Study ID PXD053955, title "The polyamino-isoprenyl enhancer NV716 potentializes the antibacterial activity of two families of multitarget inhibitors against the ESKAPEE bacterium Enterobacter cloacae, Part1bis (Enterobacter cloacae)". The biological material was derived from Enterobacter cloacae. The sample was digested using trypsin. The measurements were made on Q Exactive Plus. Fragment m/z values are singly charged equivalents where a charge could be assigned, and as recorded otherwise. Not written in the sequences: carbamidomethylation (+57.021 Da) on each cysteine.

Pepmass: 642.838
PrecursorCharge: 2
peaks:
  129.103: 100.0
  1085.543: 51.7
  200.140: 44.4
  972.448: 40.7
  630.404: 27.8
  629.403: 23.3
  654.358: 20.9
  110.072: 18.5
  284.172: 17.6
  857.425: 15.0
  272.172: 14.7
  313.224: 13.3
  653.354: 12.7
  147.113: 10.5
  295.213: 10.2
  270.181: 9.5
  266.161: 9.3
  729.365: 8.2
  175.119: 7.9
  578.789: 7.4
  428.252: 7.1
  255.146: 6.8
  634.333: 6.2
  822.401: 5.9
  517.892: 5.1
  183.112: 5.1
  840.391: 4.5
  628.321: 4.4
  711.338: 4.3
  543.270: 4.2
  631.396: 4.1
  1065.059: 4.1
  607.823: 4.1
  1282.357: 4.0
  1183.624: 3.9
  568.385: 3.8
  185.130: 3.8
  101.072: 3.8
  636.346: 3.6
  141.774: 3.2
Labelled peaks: y1 at 147.113; y2 at 284.172; y5 at 628.321; y6 at 729.365; y7 at 857.425; y8 at 972.448; y9 at 1085.543; y9^2+ at 543.270; b2 at 200.140; b3 at 313.224; b4 at 428.252; y1-H2O at 129.103; y2-H2O at 266.161; y7-NH3 at 840.391; b2-NH3 at 183.112; b3-H2O at 295.213; prec-NH3^2+ at 634.333; imm(Q) at 101.072; imm(H) at 110.072
Top hit: AKIDQTTGWHK, 99%
Backbone bonds with an ion: 7 of 10
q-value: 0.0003
Measured neutral mass: 1283.661 Da